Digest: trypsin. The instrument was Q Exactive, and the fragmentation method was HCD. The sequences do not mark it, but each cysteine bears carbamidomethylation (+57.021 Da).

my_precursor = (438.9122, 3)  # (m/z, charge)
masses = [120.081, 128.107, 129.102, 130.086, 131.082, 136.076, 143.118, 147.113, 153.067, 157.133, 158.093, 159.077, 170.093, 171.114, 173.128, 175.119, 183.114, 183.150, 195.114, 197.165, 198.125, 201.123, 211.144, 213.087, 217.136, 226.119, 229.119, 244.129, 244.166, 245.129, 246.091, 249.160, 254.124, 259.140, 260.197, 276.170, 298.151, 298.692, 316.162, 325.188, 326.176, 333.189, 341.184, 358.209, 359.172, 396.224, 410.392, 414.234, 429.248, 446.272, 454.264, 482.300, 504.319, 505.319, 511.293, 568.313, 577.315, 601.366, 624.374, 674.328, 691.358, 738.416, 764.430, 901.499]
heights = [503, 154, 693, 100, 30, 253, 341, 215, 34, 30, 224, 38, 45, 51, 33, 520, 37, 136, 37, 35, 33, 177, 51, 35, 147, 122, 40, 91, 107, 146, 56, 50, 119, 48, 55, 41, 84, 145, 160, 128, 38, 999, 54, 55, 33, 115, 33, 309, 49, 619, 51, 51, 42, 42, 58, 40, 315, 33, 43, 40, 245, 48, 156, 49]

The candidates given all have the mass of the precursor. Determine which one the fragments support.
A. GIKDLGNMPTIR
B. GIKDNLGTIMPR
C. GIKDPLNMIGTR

(C)
Per candidate, the matched b and y ions number 4 for A, 4 for B and 12 for C.

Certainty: high
Identified fragments: 131.082 int. GT-CO | 143.118 a2 | 158.093 y1-NH3 | 159.077 int. GT | 171.114 b2 | 175.119 y1 | 183.150 int. PL-CO | 211.144 int. PL | 213.087 int. DP | 244.129 int. KD | 246.091 int. NM | 259.140 y2-NH3 | 276.170 y2 | 316.162 y3-NH3 | 325.188 int. PLN | 333.189 y3 | 341.184 int. KDP | 396.224 b4-H2O | 414.234 b4 | 429.248 y4-NH3 | 446.272 y4 | 454.264 int. IKDP | 511.293 b5 | 577.315 y5 | 624.374 b6 | 674.328 y6-NH3 | 691.358 y6 | 738.416 b7 | 901.499 y8